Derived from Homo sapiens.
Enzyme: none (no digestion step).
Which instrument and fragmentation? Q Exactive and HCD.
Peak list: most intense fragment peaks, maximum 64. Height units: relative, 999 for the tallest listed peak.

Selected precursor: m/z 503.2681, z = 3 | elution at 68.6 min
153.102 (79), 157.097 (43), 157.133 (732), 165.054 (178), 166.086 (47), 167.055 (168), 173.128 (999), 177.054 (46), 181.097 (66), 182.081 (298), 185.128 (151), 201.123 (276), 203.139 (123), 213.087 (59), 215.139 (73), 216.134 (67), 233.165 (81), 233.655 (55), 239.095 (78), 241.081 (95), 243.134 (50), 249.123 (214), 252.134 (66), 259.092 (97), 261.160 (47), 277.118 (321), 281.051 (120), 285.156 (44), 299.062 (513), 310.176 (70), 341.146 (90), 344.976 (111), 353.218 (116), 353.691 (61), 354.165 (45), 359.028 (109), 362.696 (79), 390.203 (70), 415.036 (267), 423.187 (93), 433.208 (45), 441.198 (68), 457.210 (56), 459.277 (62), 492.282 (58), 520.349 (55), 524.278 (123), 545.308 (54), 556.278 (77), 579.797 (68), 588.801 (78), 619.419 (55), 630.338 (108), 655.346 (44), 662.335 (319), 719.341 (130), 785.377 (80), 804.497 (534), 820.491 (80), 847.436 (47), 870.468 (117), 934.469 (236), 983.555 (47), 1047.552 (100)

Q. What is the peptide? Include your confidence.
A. ALFEISKYVM(+15.99)YK (0.99)

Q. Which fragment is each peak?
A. 157.133 = a2 | 185.128 = b2 | 310.176 = y2 | 390.203 = internal LFE | 457.210 = y3 | 492.282 = y4-CH4SO | 524.278 = y8²⁺ | 556.278 = y4 | 579.797 = y9-H2O²⁺ | 588.801 = y9²⁺ | 630.338 = y10-CH4SO²⁺ | 655.346 = y5-CH4SO | 662.335 = y10²⁺ | 719.341 = y5 | 847.436 = y6 | 870.468 = y7-CH4SO | 934.469 = y7 | 983.555 = y8-CH4SO | 1047.552 = y8

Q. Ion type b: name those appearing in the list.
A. b2.

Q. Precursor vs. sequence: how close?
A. m/z (calc) = 503.2670; error = +2.1 ppm.

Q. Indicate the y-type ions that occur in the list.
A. y2, y3, y4, y5, y6, y7, y8, y9 and y10.

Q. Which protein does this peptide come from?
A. Caveolin-2 (CAV2, P51636), residues 75 to 86.